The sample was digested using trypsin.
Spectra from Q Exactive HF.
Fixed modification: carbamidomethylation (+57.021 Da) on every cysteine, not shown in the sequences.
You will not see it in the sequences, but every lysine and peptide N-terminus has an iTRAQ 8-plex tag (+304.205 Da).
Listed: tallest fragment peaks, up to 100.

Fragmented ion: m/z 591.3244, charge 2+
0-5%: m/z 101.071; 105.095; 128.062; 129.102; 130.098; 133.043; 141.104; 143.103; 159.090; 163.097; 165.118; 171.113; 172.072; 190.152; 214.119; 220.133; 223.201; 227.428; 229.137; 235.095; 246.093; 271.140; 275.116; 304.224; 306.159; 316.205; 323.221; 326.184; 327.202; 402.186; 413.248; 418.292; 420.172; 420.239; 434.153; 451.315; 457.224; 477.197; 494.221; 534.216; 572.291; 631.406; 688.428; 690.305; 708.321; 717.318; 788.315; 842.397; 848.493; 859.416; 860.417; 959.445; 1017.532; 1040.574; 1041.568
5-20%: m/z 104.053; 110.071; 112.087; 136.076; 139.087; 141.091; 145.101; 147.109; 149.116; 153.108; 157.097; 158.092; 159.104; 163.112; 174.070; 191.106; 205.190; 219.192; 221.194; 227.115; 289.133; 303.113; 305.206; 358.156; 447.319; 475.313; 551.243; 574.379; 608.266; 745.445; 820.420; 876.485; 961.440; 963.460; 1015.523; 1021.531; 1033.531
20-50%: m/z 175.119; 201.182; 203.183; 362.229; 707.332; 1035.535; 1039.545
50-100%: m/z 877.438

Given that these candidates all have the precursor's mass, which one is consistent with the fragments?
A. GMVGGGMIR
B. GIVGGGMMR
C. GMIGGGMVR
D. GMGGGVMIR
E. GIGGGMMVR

Option B.

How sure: 0.99
Explained peaks:
175.119,y1
362.229,b1
707.332,y7
104.053,M immonium
745.445,b6
608.266,y6
289.133,y2-NH3
475.313,b2
447.319,a2
158.092,y1-NH3
820.420,y8
112.087,R-NH3 immonium
303.113,GGGM internal
876.485,b7
574.379,b3
551.243,y5
690.305,y7-NH3
848.493,a7
271.140,VGGG internal
688.428,b5
420.172,y3-NH3
306.159,y2
494.221,y4
534.216,y5-NH3
477.197,y4-NH3
327.202,IVGG internal
214.119,VGG internal
631.406,b4
172.072,GGG internal